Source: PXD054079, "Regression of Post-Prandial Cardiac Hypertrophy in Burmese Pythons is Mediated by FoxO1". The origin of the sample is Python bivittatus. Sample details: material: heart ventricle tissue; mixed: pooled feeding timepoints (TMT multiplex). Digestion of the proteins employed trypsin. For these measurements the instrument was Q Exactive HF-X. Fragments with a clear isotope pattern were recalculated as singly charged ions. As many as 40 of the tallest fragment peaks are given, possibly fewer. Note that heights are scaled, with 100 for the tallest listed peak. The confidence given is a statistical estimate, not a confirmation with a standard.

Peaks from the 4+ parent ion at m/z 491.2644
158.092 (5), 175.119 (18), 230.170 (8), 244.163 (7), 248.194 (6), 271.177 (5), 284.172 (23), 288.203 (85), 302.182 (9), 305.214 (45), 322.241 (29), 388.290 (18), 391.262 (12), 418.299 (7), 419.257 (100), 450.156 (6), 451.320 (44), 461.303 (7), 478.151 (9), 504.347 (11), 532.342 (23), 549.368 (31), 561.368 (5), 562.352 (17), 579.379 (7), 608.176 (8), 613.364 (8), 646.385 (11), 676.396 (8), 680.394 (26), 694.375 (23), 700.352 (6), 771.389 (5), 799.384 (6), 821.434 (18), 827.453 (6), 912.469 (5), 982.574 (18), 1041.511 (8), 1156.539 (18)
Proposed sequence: no peptide assigned
Measured neutral mass: 1961.028 Da